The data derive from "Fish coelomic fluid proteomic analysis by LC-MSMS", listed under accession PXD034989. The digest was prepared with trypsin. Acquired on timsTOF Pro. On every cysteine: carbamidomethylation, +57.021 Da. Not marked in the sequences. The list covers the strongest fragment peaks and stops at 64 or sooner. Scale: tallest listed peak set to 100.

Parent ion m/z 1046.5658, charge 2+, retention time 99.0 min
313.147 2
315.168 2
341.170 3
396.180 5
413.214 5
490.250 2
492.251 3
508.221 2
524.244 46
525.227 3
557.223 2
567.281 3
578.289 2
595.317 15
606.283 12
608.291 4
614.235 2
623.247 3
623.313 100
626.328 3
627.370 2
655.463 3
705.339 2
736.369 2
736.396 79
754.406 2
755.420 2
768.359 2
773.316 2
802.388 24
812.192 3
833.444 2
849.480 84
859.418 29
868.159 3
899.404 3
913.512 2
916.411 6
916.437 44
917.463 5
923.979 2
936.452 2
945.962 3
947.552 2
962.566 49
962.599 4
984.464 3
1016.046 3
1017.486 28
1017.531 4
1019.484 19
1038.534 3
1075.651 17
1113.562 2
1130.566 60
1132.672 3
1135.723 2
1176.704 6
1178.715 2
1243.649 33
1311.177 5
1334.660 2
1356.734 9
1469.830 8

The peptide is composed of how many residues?
It has 20 residues.

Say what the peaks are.
490.250  y4
705.339  y6 +SQ
802.388  y7 +P
859.418  y8 +G
916.437  y9 +G
1017.486  y10 +T
1130.566  y11 +I
1243.649  y12 +L
1356.734  y13 +L
1469.830  y14 +L
524.244  b5
623.313  b6 +V
736.396  b7 +L
849.480  b8 +L
962.566  b9 +L
1075.651  b10 +I
1176.704  b11 +T
899.404  y9-17
606.283  b6-17
595.317  a6
313.147  int PSQ
413.214  int GVQQ

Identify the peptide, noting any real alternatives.
(-17.03)-QGVQQVLLLITGGPSQDEVK - near certain, 99%

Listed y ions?
y4, y6, y7, y8, y9, y10, y11, y12, y13 and y14.

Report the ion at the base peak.
m/z 623.313 represents b6, namely the first 6 residues (QGVQQV), charge 1+.

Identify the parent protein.
VWFA domain-containing protein (A0A8K9UYN5, Oncorhynchus mykiss), residues 180 to 199 (not unique: other genes encoding it, 7).